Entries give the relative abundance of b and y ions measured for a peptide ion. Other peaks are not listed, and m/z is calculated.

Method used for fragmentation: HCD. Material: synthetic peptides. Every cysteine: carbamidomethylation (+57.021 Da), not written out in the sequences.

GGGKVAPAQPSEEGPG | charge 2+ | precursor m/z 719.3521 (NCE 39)
115.050 (8) = b2, 172.072 (13) = b3, 173.092 (1000) = y2, 230.114 (331) = y3, 300.167 (100) = b4, 319.685 (15) = b8++, 359.156 (34) = y4, 383.714 (11) = b9++
399.235 (163) = b5, 470.272 (347) = b6, 488.199 (7) = y5, 567.325 (28) = b7, 575.231 (12) = y6, 638.362 (72) = b8, 672.284 (131) = y7, 766.421 (149) = b9
800.342 (7) = y8, 950.505 (4) = b11, 968.432 (9) = y10, 1079.548 (8) = b12, 1208.591 (6) = b13, 1265.612 (8) = b14

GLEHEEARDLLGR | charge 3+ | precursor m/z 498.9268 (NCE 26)
171.113 (132) = b2, 175.119 (23) = y1, 232.140 (20) = y2, 300.155 (23) = b3, 400.741 (497) = y7++, 437.214 (33) = b4, 458.309 (59) = y4, 465.262 (97) = y8++
529.783 (389) = y9++, 566.257 (74) = b5, 598.313 (712) = y10++, 662.834 (1000) = y11++, 695.299 (153) = b6

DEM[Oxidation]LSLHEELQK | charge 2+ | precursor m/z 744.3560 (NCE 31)
147.113 (1000) = y1, 245.077 (419) = b2, 275.171 (341) = y2, 388.255 (147) = y3, 392.112 (961) = b3, 505.196 (191) = b4, 517.298 (287) = y4, 622.321 (651) = y10++
646.341 (478) = y5, 686.842 (198) = y11++, 783.400 (857) = y6, 842.371 (261) = b7, 896.484 (422) = y7, 983.516 (938) = y8, 1096.600 (465) = y9, 1100.456 (253) = b9
1213.541 (310) = b10, 1341.599 (160) = b11

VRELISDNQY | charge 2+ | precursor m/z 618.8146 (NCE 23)
182.081 (183) = y1, 256.177 (46) = b2, 310.140 (105) = y2, 349.713 (7) = b6++, 385.219 (22) = b3, 407.227 (28) = b7++, 424.183 (47) = y3, 464.248 (231) = b8++
498.303 (173) = b4, 528.278 (478) = b9++, 539.210 (19) = y4, 611.388 (1000) = b5, 626.242 (147) = y5, 698.420 (204) = b6, 739.326 (40) = y6, 813.446 (305) = b7
927.489 (324) = b8, 981.452 (10) = y8, 1055.548 (273) = b9, 1137.553 (5) = y9

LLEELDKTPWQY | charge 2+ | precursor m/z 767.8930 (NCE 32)
182.081 (205) = y1, 227.175 (1000) = b2, 310.140 (366) = y2, 356.218 (349) = b3, 471.761 (16) = b8++, 485.261 (377) = b4, 496.219 (100) = y3, 520.287 (21) = b9++
593.272 (903) = y4, 598.345 (112) = b5, 613.327 (23) = b10++, 677.356 (70) = b11++, 694.320 (221) = y5, 713.372 (98) = b6, 822.414 (188) = y6, 841.467 (99) = b7
937.441 (365) = y7, 942.514 (517) = b8, 1039.567 (56) = b9, 1050.526 (213) = y8, 1179.568 (110) = y9, 1225.646 (96) = b10, 1308.611 (117) = y10

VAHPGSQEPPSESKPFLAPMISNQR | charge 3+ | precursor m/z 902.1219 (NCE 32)
175.119 (136) = y1, 308.172 (593) = b3, 423.219 (50) = y7++, 452.220 (47) = b9++, 504.252 (68) = y4, 549.278 (50) = b6, 617.337 (79) = y5, 637.340 (65) = y11++
677.337 (71) = b7, 806.379 (354) = b8, 845.430 (991) = y7, 903.432 (50) = b9, 916.467 (396) = y8, 949.993 (327) = y17++, 1029.551 (174) = y9, 1150.571 (45) = y21++
1176.619 (107) = y10, 1199.097 (354) = y22++, 1216.559 (146) = b12, 1273.672 (1000) = y11, 1303.591 (134) = b13, 1431.686 (67) = b14, 1898.979 (73) = y17